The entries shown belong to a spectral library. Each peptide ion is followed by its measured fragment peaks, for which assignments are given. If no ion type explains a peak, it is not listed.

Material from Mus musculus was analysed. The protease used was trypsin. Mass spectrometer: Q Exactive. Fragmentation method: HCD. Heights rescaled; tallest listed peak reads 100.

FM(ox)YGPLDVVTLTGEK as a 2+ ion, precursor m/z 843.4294
120.081 83 imm(F)
129.102 41 y1-H2O
130.085 18 y1-NH3
136.075 100 imm(Y)
147.113 32 y1
231.112 17 b2-CH4SO
295.108 44 b2
383.193 8 internal GPLD
648.352 28 y6
747.421 8 y7
961.521 17 y9
1171.659 34 y11
1228.688 28 y12
1391.737 24 y13
1392.740 26 y13 isotope
Posterior probability: 99%

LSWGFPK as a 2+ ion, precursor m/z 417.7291
60.045 3 imm(S)
70.066 11 imm(P)
84.081 7 imm(K-NH3)
86.097 100 imm(L/I)
120.080 27 imm(F)
129.102 9 y1-H2O
130.086 2 y1-NH3
147.112 6 y1
159.091 7 imm(W)
173.128 16 a2
201.123 7 b2
226.154 6 y2-H2O
244.109 1 internal WG
244.164 25 y2
274.117 1 internal SW
309.156 4 y5-NH3++
331.139 5 internal SWG
391.231 3 y3
448.253 6 y4
634.329 7 y5
721.361 8 y6
Posterior probability: 99%